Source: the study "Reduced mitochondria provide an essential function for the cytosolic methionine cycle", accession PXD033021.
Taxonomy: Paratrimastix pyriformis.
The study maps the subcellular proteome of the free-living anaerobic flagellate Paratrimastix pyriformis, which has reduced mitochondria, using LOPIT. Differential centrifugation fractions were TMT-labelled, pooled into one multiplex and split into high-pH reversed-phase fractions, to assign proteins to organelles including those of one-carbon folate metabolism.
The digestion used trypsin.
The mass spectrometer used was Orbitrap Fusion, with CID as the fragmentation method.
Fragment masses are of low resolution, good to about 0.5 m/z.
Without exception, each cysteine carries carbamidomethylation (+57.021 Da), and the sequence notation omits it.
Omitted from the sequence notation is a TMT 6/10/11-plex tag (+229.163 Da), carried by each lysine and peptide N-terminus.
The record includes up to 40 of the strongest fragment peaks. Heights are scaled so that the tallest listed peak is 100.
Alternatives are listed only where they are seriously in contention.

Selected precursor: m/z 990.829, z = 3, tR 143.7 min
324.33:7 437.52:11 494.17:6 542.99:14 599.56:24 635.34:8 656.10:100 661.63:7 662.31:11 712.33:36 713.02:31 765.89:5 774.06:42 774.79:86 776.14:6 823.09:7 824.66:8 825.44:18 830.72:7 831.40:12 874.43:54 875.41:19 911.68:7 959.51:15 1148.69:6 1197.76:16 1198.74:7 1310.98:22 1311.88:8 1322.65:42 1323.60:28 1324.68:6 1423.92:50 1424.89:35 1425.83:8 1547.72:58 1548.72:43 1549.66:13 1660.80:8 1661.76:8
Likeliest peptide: LNECGALPLILPGAPTEGDGMSNMQR
How sure: fairly confident
Modified residues: only the fixed ones; Matched intensity: 74%; Bond coverage: 7 of 25; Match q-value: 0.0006; Source protein: HECT E3 ubiquitin ligase (PAPYR_11101, A0ABQ8U8Q8); Location: 3392-3417; Precursor neutral mass: 2969.465 Da; Order not shown by the fragments: L1-A6, L7-P8, P12-A14, P15-M21, S22-R26
Peak assignments:
324.33 7 n/a
437.52 11 n/a
494.17 6 n/a
542.99 14 b8^2+
599.56 24 b9^2+
635.34 8 y5
656.10 100 b10^2+
661.63 7 n/a
662.31 11 n/a
712.33 36 n/a
713.02 31 n/a
765.89 5 n/a
774.06 42 n/a
774.79 86 y15^2+
776.14 6 n/a
823.09 7 n/a
824.66 8 n/a
825.44 18 b14^2+
830.72 7 n/a
831.40 12 n/a
874.43 54 b6
875.41 19 b6 iso1
911.68 7 n/a
959.51 15 a7
1148.69 6 n/a
1197.76 16 b9
1198.74 7 b9 iso1
1310.98 22 b10
1311.88 8 b10 iso1
1322.65 42 y12
1323.60 28 y12 iso1
1324.68 6 n/a
1423.92 50 b11
1424.89 35 b11 iso1
1425.83 8 n/a
1547.72 58 y15
1548.72 43 y15 iso1
1549.66 13 n/a
1660.80 8 y16
1661.76 8 y16 iso1